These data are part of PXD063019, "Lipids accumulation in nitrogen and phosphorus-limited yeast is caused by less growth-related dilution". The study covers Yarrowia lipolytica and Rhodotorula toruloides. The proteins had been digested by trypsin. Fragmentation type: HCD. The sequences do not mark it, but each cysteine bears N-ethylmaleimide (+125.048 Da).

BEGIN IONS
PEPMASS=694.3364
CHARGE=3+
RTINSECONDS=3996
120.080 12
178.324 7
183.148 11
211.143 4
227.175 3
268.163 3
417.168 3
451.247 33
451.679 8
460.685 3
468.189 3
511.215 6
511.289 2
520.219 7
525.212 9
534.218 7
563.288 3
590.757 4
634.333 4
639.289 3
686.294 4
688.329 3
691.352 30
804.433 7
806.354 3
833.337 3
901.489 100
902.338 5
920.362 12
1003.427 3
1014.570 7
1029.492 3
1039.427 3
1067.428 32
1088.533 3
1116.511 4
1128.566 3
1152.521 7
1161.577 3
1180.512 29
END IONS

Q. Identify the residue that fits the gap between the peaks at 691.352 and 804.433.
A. Gap of 113.081 observed, consistent with residue mass 113.084 for leucine or isoleucine (L/I).

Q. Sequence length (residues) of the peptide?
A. Number of residues: 18.

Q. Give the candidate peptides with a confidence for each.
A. REGPMDM(+15.99)SFIPIGAYQPR [fairly high, 90%]; alternatively REGPM(+15.99)DMSFIPIGAYQPR [very low, 5%]

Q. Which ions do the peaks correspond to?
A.
901.489	y8
451.247	y8++
1067.428	b9
691.352	y6
1180.512	b10
920.362	b8
120.080	imm(F)
183.148	int(IP-CO)
525.212	b9-H2O++
451.679	b8-H2O++
804.433	y7
1014.570	y9
1152.521	a10
534.218	b9++
902.338	b8-H2O
211.143	int(IP)
590.757	b10++
1116.511	b10-CH4SO
686.294	b6
634.333	y5
460.685	b8++
563.288	y4
688.329	prec-H2O+++
417.168	b7++
1039.427	a9
833.337	b7
1003.427	b9-CH4SO
268.163	int(PIG)
639.289	b11++

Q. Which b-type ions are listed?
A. b6, b7, b8, b9, b10 and b11.

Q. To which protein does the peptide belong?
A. Metallo-beta-lactamase domain-containing protein (FGENESH: predicted gene_9.399, A0A0K3CKH4, Rhodotorula toruloides), residues 343 to 360; the same sequence is also encoded elsewhere (other genes: 2).

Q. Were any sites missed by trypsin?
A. Missed cleavages: 1; C-terminal to R1.

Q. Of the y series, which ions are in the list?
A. y4, y5, y6, y7, y8 and y9.